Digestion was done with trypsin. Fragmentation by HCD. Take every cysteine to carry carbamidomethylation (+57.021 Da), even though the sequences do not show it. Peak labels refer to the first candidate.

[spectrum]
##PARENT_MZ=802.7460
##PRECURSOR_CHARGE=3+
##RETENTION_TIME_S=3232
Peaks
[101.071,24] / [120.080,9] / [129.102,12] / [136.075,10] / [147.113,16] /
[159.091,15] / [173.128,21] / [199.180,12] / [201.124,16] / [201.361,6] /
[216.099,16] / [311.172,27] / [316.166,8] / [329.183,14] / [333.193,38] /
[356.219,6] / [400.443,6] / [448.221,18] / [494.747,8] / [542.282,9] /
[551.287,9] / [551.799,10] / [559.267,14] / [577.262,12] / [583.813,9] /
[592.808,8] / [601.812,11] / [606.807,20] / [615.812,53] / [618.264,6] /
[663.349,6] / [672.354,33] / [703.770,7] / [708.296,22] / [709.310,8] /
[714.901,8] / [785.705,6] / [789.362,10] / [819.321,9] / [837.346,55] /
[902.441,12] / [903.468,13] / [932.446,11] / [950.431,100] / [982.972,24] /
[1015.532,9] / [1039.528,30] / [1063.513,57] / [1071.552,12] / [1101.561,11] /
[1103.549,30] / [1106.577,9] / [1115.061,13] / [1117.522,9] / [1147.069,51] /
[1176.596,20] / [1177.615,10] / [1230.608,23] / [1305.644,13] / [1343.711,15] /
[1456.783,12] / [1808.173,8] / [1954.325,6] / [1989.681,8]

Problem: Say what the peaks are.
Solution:
imm. Q 101.071
y1-H2O 129.102
y1 147.113
imm. W 159.091
a2 173.128
b2 201.124
y3-NH3 2+ 216.099
b3-H2O 311.172
y2-NH3 316.166
b3 329.183
y2 333.193
internal ELL 356.219
y3 448.221
b10-H2O 2+ 542.282
b10 2+ 551.287
y4 577.262
b11-H2O 2+ 606.807
b11 2+ 615.812
b12-H2O 2+ 663.349
b12 2+ 672.354
y5 708.296
y6-H2O 819.321
y6 837.346
b8 903.468
y15 2+ 932.446
y7 950.431
y16 2+ 982.972
y17 2+ 1039.528
y8 1063.513
y18-CH4SO 2+ 1071.552
b10 1101.561
y18 2+ 1103.549
y19-CH4SO 2+ 1115.061
y19 2+ 1147.069
y9 1176.596
b11 1230.608
y10 1305.644
b12 1343.711
b13 1456.783

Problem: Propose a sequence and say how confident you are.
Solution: ISQLTRM[Oxidation]GPTELLIEMEDWK
Reliability: 0.90

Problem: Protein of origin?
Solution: Fibrinogen beta chain (FGB, P02675), residues 329 to 348.